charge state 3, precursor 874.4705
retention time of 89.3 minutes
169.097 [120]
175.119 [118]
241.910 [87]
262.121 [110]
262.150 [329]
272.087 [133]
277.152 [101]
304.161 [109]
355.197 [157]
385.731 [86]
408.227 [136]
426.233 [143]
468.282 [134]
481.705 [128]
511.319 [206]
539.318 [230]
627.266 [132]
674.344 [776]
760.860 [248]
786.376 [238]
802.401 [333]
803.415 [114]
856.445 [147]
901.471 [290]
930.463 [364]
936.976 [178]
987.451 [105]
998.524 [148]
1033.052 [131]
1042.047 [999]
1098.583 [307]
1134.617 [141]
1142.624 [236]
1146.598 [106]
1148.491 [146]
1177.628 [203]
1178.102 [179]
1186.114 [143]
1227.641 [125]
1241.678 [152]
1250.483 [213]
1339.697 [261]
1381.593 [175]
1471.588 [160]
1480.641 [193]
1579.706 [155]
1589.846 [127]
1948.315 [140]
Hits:
* APVSALPLAPN[+0.9840]HLGGGAVVLGAESHASK | 85%
Modified residues: deamidation on N11 | Formula: C116H189N33O36 | Theoretical neutral mass: 2620.3973 Da | Mass error: -2.9 ppm | Bond coverage: 11 of 27 | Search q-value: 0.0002 | Organism: Homo sapiens | Observed mass: 2620.390 Da
What each peak is: y8 = 786.376 | y10 = 998.524 | y15 = 1339.697 | y17 = 1589.846 | y19^2+ = 901.471 | y20^2+ = 936.976 | y22^2+ = 1042.047 | y23^2+ = 1098.583 | y25^2+ = 1177.628 | b2 = 169.097 | b4 = 355.197 | b5 = 426.233 | b6 = 539.318 | y22-18^2+ = 1033.052 | b5-18 = 408.227 | b26-17^2+ = 1186.114 | PVSAL internal = 468.282

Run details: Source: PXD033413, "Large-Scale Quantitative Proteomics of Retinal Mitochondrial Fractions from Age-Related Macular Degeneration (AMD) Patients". The material is from Homo sapiens. Experimental condition: material: retinal pigment epithelium, organelle-enriched fraction; clinical group: early AMD (Minnesota Grading System stage 2). The proteins underwent trypsin digestion. Instrument = Orbitrap Fusion Lumos.